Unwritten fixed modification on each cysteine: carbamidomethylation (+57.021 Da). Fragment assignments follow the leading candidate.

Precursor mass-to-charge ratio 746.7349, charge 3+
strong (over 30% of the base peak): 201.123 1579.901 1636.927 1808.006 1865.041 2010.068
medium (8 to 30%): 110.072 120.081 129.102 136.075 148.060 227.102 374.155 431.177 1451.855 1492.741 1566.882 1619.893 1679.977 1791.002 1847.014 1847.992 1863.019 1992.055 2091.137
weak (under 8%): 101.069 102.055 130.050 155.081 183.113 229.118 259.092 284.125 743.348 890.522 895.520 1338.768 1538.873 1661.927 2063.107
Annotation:
148.060	y1 +E
374.155	y3 +PE
431.177	y4 +G
2010.068	y17
229.118	b2 +EV
1566.882	b13
1679.977	b14 +L
1808.006	b15 +Q
1865.041	b16 +G
2091.137	b18 +PE
130.050	y1-H2O
259.092	y2-H2O
1992.055	y17-H2O
1661.927	b14-H2O
1791.002	b15-NH3
1847.014	b16-H2O
1847.992	b16-NH3
102.055	a1
201.123	a2
1538.873	a13
155.081	internal GP
227.102	internal PE
284.125	internal GPE
136.075	immonium Y
Possible sequences:
* EVPQSRPILYRQVLQGPEE (probable, 90%)
Elemental formula: C99H160N28O31 | Mass error: +1.1 ppm | Bonds covered: 6 of 18 | Protein: Proline-rich acidic protein 1 (Prap1, Q80XD8) | Taxon: Mus musculus | Measured neutral mass: 2237.183 Da | Stretches of unproven order: E1-V2, P3-V13, P17-E18

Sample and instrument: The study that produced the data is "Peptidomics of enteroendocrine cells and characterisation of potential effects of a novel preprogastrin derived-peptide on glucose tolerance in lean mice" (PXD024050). The origin of the sample is Mus musculus. The experiment did not involve protease digestion of the sample. Spectra were acquired on Q Exactive.